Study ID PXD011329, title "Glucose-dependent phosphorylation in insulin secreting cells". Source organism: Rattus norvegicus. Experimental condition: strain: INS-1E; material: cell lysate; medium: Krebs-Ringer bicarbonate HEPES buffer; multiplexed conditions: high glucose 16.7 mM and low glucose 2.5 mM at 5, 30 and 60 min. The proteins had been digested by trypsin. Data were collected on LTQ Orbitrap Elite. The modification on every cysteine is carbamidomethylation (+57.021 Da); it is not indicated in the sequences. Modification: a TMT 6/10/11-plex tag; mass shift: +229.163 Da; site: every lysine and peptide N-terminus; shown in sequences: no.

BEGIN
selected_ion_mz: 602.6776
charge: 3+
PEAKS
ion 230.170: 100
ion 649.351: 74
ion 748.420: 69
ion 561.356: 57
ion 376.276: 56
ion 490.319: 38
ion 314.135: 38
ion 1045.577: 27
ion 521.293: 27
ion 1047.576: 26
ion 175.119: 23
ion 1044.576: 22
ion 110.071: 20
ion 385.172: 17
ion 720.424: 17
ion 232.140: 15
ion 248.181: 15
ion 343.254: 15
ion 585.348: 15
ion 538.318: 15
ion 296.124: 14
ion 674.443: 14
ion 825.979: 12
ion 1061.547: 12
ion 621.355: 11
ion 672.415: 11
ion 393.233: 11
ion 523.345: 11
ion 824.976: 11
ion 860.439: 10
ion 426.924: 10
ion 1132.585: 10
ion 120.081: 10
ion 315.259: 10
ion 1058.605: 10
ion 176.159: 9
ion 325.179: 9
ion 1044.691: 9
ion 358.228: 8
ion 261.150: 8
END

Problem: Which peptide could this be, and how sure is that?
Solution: {"YQQVPTDALANK": "confident"}

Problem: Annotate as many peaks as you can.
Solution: cleaved tag (230.170) | int. PTD-H2O (296.124) | int. PTD (314.135) | y1 (376.276) | int. PTDA (385.172) | b1 (393.233) | y2 (490.319) | b2 (521.293) | y3 (561.356) | a3 (621.355) | b3 (649.351) | y4 (674.443) | a4 (720.424) | b4 (748.420) | y8 (1058.605) | b7 (1061.547) | b8 (1132.585)